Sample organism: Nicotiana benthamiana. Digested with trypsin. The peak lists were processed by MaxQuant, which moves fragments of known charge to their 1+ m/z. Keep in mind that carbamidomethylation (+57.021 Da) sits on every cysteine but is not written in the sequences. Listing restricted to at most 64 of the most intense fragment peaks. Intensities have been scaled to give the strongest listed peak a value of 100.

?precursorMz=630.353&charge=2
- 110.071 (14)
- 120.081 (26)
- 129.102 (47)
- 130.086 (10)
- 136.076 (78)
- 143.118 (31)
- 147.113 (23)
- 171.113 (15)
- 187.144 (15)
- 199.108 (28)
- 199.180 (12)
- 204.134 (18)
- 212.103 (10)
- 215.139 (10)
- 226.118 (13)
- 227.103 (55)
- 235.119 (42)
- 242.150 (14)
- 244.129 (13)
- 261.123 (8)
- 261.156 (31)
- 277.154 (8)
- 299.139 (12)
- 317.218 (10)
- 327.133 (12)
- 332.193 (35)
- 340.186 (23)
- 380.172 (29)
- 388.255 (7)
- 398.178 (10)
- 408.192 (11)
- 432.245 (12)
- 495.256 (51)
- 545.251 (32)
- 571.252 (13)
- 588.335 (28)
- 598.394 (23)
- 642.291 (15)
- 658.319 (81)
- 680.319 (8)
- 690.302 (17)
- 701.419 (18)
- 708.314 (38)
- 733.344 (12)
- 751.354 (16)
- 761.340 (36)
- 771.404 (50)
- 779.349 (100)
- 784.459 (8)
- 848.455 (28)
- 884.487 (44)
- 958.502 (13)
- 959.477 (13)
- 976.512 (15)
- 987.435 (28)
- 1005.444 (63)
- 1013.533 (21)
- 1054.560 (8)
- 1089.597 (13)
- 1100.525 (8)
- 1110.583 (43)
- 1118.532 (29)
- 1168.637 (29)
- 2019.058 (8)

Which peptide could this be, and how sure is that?
GILQM[+15.9949]IGVDIGK
Estimated probability: 99%

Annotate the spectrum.
129.10	y1-H2O
130.09	y1-NH3
143.12	a2
147.11	y1
171.11	b2
204.13	y2
317.22	y3
432.25	y4
588.34	y6
701.42	y7
784.46	y8-CH4SO
848.46	y8
958.50	y9-H2O
976.51	y9
1089.60	y10